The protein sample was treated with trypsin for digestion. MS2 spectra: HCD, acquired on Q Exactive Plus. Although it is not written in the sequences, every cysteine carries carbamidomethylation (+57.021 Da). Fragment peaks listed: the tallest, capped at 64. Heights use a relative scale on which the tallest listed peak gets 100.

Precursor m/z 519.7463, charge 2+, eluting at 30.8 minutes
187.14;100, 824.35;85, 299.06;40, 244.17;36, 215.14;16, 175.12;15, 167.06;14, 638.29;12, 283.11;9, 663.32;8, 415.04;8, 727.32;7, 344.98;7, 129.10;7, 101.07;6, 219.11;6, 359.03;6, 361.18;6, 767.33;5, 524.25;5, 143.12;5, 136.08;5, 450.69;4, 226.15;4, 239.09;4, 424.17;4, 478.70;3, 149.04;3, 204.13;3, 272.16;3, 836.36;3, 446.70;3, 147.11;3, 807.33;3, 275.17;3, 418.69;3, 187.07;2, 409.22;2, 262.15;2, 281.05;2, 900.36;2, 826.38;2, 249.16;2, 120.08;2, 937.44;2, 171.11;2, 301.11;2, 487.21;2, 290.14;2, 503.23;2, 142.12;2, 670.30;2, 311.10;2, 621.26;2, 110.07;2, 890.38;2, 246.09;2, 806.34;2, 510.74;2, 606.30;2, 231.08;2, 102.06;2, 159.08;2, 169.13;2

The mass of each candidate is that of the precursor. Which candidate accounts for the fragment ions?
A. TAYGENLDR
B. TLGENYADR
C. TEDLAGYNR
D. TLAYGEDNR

TLGENYADR, listed as B.

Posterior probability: 99%
Matched peaks: 102.06 -> Imm-E, 136.08 -> Imm-Y, 143.12 -> int. LG-CO, 159.08 -> int. GE-CO, 171.11 -> int. LG, 175.12 -> y1+, 187.07 -> int. GE, 187.14 -> a2+, 215.14 -> b2+, 244.17 -> a3+, 272.16 -> b3+, 290.14 -> y2+, 301.11 -> int. GEN, 361.18 -> y3+, 510.74 -> prec-H2O++, 524.25 -> y4+, 621.26 -> y5-NH3+, 638.29 -> y5+, 767.33 -> y6+, 806.34 -> y7-H2O+, 807.33 -> y7-NH3+, 824.35 -> y7+, 937.44 -> y8+